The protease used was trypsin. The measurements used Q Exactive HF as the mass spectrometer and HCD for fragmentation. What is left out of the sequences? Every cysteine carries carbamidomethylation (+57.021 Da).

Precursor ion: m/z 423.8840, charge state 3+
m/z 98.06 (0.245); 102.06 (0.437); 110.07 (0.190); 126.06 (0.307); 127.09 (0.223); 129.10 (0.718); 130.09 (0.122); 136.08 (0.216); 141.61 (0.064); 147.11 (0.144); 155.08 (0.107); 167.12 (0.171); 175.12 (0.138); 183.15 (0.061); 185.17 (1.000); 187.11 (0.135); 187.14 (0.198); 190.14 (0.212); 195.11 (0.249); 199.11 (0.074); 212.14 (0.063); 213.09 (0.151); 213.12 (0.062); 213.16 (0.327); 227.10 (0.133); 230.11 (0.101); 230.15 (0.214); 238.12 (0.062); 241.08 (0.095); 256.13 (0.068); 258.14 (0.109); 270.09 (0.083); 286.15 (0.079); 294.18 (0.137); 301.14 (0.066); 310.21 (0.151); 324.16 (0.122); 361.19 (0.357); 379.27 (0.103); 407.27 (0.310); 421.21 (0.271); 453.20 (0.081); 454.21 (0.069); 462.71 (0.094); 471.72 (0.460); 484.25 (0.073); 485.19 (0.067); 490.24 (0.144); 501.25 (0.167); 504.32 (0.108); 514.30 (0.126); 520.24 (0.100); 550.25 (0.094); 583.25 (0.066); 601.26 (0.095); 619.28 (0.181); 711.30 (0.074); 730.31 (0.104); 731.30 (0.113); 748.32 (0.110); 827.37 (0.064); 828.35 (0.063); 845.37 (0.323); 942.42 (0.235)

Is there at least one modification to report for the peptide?
No.

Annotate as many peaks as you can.
ion	m/z
y1 +K	147.11
b2 +VL	213.16
b3 +P	310.21
b4 +P	407.27
b5 +P	504.32
y1-H2O	129.10
y1-NH3	130.09
y2-H2O	230.15
y3-H2O	361.19
y4-H2O	490.24
y5-H2O	619.28
y6-H2O	748.32
y7-H2O	845.37
y8-H2O	942.42
y8-H2O++	471.72
y9-H2O++	520.24
a2	185.17
a4	379.27
internal-PPE	324.16
internal-PPPE	421.21
internal-PPEE	453.20
internal-PEEE	485.19
internal-PPPEE	550.25
immonium E	102.06

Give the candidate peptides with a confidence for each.
VLPPPEEEMTK, near certain

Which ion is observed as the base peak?
m/z 185.17 is a2: the first 2 residues (VL), charge 1+, minus CO.